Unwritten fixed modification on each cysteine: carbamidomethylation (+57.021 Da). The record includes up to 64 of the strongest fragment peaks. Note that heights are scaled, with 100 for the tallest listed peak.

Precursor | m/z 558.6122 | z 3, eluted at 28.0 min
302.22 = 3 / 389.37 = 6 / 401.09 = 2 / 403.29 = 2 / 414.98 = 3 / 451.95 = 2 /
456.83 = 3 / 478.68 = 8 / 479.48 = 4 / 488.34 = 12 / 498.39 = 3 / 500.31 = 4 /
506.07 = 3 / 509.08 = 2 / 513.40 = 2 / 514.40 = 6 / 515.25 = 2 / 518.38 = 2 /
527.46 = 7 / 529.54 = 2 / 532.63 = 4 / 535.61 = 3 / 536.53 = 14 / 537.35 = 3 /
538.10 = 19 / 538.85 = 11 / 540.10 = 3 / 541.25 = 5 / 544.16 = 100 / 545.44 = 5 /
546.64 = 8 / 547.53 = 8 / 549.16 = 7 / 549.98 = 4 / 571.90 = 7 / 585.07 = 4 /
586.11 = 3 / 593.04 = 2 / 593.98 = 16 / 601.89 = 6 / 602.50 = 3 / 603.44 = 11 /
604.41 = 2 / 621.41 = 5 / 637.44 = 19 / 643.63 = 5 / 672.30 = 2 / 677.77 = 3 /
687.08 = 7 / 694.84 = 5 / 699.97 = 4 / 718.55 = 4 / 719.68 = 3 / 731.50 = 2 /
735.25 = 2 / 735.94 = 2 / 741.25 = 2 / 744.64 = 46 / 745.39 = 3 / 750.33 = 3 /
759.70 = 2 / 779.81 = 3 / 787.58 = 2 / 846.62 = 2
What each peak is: nothing assigned
Ranking: unknown

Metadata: The sample originates from Trypanosoma brucei brucei TREU927. Experimental condition: strain: TREU927; material: affinity-purified mitoribosomal small subunit assembly intermediate. The proteins underwent trypsin digestion. The measurements were made on LTQ Orbitrap Elite. Fragment tolerance: 0.5 m/z.